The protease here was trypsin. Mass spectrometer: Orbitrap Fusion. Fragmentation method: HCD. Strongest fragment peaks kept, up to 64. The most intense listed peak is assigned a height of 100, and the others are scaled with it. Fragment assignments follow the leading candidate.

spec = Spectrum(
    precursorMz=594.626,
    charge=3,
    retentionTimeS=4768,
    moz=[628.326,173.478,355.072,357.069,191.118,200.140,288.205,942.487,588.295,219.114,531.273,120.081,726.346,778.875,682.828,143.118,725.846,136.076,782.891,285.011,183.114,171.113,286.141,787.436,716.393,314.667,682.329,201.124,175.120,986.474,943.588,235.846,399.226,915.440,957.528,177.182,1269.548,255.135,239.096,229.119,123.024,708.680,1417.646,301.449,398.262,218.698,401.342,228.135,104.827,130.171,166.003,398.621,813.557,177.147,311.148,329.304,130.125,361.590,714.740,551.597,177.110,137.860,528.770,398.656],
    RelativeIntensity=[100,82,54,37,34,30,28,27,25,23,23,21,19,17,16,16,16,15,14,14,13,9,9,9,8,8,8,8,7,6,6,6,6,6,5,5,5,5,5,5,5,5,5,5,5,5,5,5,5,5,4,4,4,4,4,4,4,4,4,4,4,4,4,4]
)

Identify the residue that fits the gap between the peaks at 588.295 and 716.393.
The interval measures 128.098 and matches lysine (K), residue mass 128.095.

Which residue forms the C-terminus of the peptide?
Arginine, symbol R.

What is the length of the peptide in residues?
It contains 16 residues.

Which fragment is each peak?
120.081 -> immonium F, 136.076 -> immonium Y, 175.120 -> y1, 191.118 -> a2, 219.114 -> b2, 286.141 -> y5-17^2+, 528.770 -> y9^2+, 588.295 -> y5, 682.329 -> y12^2+, 716.393 -> y6, 725.846 -> y13^2+, 726.346 -> b7, 942.487 -> y8

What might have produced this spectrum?
AFISSGYNPEKPMANR (prob. 0.99)
Likely interfering peptide: GLDLVEVAATADPPVC[Carbamidomethyl]R, charge 3, m/z 594.97; its peaks: 171.113 -> b2, 399.226 -> b4, 531.273 -> y4, 628.326 -> y5, 915.440 -> y8, 986.474 -> y9